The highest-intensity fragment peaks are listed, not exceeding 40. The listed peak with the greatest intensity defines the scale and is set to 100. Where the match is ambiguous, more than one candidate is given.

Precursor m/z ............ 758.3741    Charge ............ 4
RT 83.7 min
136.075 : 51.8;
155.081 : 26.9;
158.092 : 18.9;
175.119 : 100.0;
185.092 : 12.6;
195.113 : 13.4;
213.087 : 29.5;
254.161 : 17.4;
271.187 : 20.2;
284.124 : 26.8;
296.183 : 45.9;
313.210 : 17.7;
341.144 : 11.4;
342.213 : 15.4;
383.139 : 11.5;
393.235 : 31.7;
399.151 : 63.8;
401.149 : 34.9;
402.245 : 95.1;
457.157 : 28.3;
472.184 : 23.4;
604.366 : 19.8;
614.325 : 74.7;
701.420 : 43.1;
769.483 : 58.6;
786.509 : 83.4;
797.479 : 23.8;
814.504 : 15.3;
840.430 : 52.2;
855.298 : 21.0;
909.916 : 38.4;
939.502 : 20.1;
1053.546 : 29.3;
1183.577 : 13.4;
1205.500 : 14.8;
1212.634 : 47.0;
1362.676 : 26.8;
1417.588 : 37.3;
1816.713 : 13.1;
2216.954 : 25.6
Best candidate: RRPPPPIPGEDPDEDYENVSRPDQVR [90%]
PTMs: none
Molecular formula: C129H200N40O45
Monoisotopic mass: 3029.4591 Da
Cleavages seen: 10 of 25
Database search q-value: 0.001
Protein match: Dual oxidase maturation factor 1 (MGAL_10B023686, A0A8B6CAD3)
Precursor neutral mass: 3029.467 Da
Order taken from the database: P8-D11, P12-D15, Y16-R21, P22-D23, Q24-V25
Identified fragments:
* 136.075 = immonium Y
* 155.081 = internal-PG
* 158.092 = y1-NH3+
* 175.119 = y1+
* 185.092 = internal-DP-CO
* 195.113 = internal-PP
* 213.087 = internal-DP
* 254.161 = b4++
* 284.124 = internal-PGE
* 296.183 = b2-NH3+
* 313.210 = b2+
* 341.144 = internal-PDQ
* 342.213 = b6-H2O++
* 393.235 = b3-NH3+
* 399.151 = internal-PGED
* 402.245 = y3+
* 457.157 = internal-EDPD
* 604.366 = b5+
* 614.325 = y5+
* 701.420 = b6+
* 786.509 = a7+
* 797.479 = b7-NH3+
* 814.504 = b7+
* 840.430 = y7-NH3+
* 909.916 = y15++
* 939.502 = y8-NH3+
* 1053.546 = y9-NH3+
* 1362.676 = y11+
* 2216.954 = y19+

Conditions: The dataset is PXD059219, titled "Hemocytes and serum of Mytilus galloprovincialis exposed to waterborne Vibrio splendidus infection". This one is from Mytilus galloprovincialis. Sample details: run type: fraction series; material: hemocytes; tmt mix: 5 control and 5 Vibrio splendidus infected pools; fraction: high pH fraction 1. The peptides come from proteins digested with trypsin. Source instrument: LTQ Orbitrap Elite.